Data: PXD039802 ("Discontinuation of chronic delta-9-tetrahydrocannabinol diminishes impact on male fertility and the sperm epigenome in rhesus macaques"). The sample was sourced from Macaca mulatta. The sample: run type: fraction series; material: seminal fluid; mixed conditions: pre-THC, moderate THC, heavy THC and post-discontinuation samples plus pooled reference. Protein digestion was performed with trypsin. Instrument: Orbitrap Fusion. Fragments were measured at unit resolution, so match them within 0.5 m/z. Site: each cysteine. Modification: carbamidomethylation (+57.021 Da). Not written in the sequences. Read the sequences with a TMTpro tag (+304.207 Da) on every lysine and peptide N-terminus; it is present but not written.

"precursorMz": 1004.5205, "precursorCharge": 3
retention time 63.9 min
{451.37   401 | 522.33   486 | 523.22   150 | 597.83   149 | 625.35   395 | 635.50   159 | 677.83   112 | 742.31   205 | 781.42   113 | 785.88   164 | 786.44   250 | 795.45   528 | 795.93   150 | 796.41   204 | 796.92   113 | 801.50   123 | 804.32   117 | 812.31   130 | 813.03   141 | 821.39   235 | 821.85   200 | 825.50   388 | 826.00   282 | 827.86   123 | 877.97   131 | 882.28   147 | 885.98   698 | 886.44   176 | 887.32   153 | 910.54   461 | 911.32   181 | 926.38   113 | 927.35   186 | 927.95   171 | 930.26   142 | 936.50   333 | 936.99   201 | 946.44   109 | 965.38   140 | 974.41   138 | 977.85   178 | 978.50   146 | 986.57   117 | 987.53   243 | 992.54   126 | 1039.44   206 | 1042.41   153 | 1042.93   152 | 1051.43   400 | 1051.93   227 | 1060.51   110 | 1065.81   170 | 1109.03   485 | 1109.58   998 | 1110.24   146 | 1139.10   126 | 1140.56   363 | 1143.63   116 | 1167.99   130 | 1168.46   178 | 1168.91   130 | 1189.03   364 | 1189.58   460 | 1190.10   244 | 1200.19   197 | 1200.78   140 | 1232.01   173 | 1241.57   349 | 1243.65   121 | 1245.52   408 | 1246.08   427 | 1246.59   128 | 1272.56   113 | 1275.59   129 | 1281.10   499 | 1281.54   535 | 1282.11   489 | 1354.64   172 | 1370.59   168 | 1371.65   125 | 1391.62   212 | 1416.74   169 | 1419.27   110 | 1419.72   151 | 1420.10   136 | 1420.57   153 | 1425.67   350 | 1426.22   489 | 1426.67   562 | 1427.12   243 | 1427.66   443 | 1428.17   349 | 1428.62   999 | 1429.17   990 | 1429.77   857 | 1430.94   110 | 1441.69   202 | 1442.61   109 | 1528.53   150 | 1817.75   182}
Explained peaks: y1 451.37, y2 522.33, y2 M+1 523.22, b6^2 597.83, y3 635.50, b7^2 677.83, b8^2 742.31, b9^2 785.88, y4 795.45, b10^2 821.39, b11^2 885.98, y5 910.54, b12^2 936.50, y14^2 974.41, y6 1039.44, b14^2 1051.43, b5 1065.81, b15^2 1109.03, y7 1140.56, b16^2 1189.03, y8 1241.57, b17^2 1246.08, y17^2 1275.59, b18^2 1281.54, y9 1370.59, y9 M+1 1371.65, y10 1441.69, y10 M+1 1442.61, y13 1817.75
Best candidate: SAGKIECESAETTEDCIAK (firm, 99%)
PTMs: only the fixed ones | Monoisotopic mass: 3010.5409 Da | Error: -0.4 ppm | Backbone bonds with an ion: 15 of 18 | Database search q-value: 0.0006 | Measured neutral mass: 3010.540 Da | Order not fixed by the main ion series: S1-A2, G3-I5